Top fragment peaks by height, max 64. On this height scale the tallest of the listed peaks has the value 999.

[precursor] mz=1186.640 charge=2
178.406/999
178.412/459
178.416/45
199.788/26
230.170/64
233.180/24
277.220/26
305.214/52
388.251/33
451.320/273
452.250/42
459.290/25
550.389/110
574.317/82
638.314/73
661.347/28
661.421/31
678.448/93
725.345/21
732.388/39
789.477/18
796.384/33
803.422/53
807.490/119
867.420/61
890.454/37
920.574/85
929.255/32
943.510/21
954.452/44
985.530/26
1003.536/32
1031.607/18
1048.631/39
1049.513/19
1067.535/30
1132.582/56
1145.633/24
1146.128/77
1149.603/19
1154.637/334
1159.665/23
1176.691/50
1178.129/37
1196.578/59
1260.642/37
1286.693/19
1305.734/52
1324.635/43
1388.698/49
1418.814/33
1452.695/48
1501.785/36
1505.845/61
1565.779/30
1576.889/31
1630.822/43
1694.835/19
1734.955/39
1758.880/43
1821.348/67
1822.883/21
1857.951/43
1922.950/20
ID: [TMTpro]-M[Oxidation]ADSAASLEQQLEQVK[TMTpro]
Chance of being right: 0.99
Elemental formula: C88[13C]14H172N22[15N]4O35S
Theoretical neutral mass: 2371.2550 Da
Matched intensity: 57%
Backbone bonds with an ion: 14 of 15
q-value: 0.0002
Protein match: Golgin subfamily A member 3 (GOLGA3, Q08378)
Residues: 687-702
Species: Homo sapiens
Fragment matches: cleaved tag (305.214), y1 (451.320), b1 (452.250), b2-CH4SO (459.290), y2 (550.389), b3-CH4SO (574.317), b3 (638.314), b4-CH4SO (661.347), y3-NH3 (661.421), y3 (678.448), b4 (725.345), b5-CH4SO (732.388), y4-H2O (789.477), b5 (796.384), b6-CH4SO (803.422), y4 (807.490), b6 (867.420), b7-CH4SO (890.454), y5 (920.574), b7 (954.452), b8-CH4SO (1003.536), y6-NH3 (1031.607), y6 (1048.631), b8 (1067.535), b9-CH4SO (1132.582), parent-CH4SO^2+ (1154.637), y7-NH3 (1159.665), y7 (1176.691), parent-NH3^2+ (1178.129), b9 (1196.578), b10-CH4SO (1260.642), y8 (1305.734), b10 (1324.635), b11-CH4SO (1388.698), y9 (1418.814), b11 (1452.695), b12-CH4SO (1501.785), y10 (1505.845), b12 (1565.779), y11 (1576.889), b13-CH4SO (1630.822), b13 (1694.835), y13 (1734.955), b14-CH4SO (1758.880), b14 (1822.883), b15-CH4SO (1857.951)

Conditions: The sample material stems from Homo sapiens. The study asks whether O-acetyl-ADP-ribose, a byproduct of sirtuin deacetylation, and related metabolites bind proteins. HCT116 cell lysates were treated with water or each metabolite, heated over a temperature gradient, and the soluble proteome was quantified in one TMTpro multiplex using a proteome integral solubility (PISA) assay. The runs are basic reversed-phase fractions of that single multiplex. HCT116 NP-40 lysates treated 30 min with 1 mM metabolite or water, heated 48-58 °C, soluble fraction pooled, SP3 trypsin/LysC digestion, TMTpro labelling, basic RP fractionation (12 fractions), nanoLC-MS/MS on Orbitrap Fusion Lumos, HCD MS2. Conditions of this sample: strain: HCT116; material: cell lysate; extract: soluble fraction after 48-58 °C heat gradient; multiplexed treatments: water control, O-acetyl-ADP-ribose, ADP-ribose, nicotinamide, NAD, AMP (1 mM each). Digestion protease: trypsin. Fragmentation was carried out by HCD, with Orbitrap Fusion Lumos as the instrument.